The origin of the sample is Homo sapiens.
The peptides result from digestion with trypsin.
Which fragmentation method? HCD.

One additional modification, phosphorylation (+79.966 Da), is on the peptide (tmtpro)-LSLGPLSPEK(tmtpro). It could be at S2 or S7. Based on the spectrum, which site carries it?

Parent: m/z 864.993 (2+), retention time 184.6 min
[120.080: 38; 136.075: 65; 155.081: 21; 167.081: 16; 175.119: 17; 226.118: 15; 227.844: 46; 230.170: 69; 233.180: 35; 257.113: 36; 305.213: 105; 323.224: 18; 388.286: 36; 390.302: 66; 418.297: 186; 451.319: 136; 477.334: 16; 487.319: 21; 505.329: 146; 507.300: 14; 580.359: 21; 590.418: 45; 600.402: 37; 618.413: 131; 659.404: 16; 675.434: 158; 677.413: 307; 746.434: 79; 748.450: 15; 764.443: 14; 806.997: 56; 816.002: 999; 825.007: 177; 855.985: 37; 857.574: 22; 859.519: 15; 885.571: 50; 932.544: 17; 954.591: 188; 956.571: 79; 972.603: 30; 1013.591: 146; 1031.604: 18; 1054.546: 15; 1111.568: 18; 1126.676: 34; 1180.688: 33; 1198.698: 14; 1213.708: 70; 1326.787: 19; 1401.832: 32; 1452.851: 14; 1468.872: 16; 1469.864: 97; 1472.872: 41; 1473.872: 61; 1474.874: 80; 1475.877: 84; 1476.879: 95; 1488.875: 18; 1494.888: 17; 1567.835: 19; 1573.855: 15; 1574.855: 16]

It is on S7, making the peptide (tmtpro)-LSLGPLS(ph)PEK(tmtpro). Modification at S7 explains b2 at 505.329, b3 at 618.413 and b4 at 675.434; modification at S2 does not.

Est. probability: 0.99
Peak labels:
int. GP	155.081
tag ion	305.213
a1	390.302
b1	418.297
y1	451.319
a2	477.334
b2-H2O	487.319
b2	505.329
y7-H3PO4 2+	507.300
y2	580.359
a3	590.418
b3-H2O	600.402
b3	618.413
y3-H2O	659.404
b4	675.434
y3	677.413
y4-H3PO4	746.434
prec-H3PO4 2+	816.002
prec-H2O 2+	855.985
a6	857.574
y5-H3PO4	859.519
b6	885.571
b7-H3PO4	954.591
y6-H3PO4	956.571
y7-H3PO4	1013.591
y6	1054.546
y7	1111.568
y8-H3PO4	1126.676
b9-H3PO4	1180.688
y9-H3PO4	1213.708